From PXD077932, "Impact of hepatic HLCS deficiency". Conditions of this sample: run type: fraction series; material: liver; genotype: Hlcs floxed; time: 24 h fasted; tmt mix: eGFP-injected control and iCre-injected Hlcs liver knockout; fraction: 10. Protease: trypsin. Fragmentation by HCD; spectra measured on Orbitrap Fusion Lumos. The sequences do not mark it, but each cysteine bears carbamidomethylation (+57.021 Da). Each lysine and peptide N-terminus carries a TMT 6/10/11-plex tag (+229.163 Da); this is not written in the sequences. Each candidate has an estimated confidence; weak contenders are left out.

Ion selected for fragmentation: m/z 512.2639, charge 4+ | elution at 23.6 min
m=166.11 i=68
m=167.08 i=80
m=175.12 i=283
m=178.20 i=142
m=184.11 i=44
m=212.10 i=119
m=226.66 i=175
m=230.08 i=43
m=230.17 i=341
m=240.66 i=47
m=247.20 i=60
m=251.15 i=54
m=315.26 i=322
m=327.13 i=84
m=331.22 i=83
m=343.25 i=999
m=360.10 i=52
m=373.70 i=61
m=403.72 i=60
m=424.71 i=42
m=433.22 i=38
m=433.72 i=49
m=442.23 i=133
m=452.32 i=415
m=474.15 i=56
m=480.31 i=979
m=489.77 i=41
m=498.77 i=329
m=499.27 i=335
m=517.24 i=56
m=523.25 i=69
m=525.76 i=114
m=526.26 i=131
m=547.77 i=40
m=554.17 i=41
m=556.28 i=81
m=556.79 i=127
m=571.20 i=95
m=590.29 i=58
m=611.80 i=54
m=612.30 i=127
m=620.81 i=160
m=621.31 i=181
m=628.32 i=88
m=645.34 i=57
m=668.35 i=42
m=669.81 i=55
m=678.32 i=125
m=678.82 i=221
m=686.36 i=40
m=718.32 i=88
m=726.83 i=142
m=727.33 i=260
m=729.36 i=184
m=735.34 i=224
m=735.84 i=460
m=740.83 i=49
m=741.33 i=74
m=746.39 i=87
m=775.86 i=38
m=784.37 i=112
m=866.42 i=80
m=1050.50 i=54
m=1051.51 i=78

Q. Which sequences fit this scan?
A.
* LHPNDEDIHTANERR [99%]

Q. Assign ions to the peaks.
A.
166.11,y(2)(2+)
175.12,y(1)
184.11,int(PN-CO)
212.10,int(PN)
230.08,int(ND)
230.17,cleaved tag
240.66,b(2)(2+)
251.15,int(IH)
315.26,a(1)
327.13,int(PND)
331.22,y(2)
343.25,b(1)
360.10,int(DED)
373.70,y(6)(2+)
403.72,b(5)(2+)
433.22,y(7)-H2O(2+)
433.72,y(7)-NH3(2+)
442.23,y(7)(2+)
452.32,a(2)
474.15,int(NDED)
480.31,b(2)
489.77,y(8)-H2O(2+)
498.77,y(8)(2+)
499.27,y(8)(2+)+i
517.24,b(7)-NH3(2+)
525.76,b(7)(2+)
526.26,b(7)(2+)+i
547.77,y(9)-NH3(2+)
556.28,y(9)(2+)
571.20,int(PNDED)
611.80,y(10)-H2O(2+)
620.81,y(10)(2+)
621.31,y(10)(2+)+i
628.32,y(5)-NH3
645.34,y(5)
669.81,y(11)-NH3(2+)
678.32,y(11)(2+)
726.83,y(12)-NH3(2+)
729.36,y(6)-NH3
735.34,y(12)(2+)
746.39,y(6)
866.42,y(7)-NH3
1050.50,b(7)

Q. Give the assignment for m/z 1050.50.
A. The signal at m/z 1050.50 is annotated b(7): the first 7 residues (LHPNDED), charge 1+.

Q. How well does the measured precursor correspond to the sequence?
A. m/z calculated: 512.2633. Resulting error: +1.1 ppm.

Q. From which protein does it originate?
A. Argininosuccinate lyase (Asl, Q91YI0), residues 81 to 95.